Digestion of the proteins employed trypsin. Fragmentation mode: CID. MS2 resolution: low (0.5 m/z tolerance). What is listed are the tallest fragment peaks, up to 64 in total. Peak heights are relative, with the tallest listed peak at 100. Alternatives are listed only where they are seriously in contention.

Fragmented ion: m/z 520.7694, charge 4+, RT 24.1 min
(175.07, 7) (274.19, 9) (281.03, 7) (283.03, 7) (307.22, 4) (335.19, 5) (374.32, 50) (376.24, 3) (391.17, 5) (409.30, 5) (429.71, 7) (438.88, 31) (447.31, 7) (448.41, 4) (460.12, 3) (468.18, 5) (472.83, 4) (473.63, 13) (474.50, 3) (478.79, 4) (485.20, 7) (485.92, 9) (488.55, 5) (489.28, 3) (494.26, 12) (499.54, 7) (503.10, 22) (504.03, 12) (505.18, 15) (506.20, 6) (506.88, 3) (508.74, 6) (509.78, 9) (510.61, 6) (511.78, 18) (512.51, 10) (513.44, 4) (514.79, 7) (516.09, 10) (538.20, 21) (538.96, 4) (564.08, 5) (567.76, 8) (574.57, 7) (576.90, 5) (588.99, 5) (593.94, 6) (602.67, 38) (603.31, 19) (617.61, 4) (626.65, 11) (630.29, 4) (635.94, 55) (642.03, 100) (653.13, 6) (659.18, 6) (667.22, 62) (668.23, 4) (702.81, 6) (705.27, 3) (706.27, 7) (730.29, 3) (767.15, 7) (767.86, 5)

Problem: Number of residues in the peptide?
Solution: It has 13 residues.

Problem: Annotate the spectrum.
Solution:
mz,ion
175.07,y1
391.17,y3
274.19,y4 2+
374.32,y6 2+
438.88,y7 2+
503.10,y8 2+
567.76,y9 2+
460.12,b2
538.20,b5 2+
602.67,b6 2+
667.22,b7 2+
635.94,b12 3+
494.26,y8-H2O 2+

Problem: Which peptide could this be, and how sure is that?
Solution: [TMT6plex]-ETK[TMT6plex]EEEEAERSER
Est. probability: 0.99
Alternatives: nothing close

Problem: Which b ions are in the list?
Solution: b2, b5, b6, b7 and b12.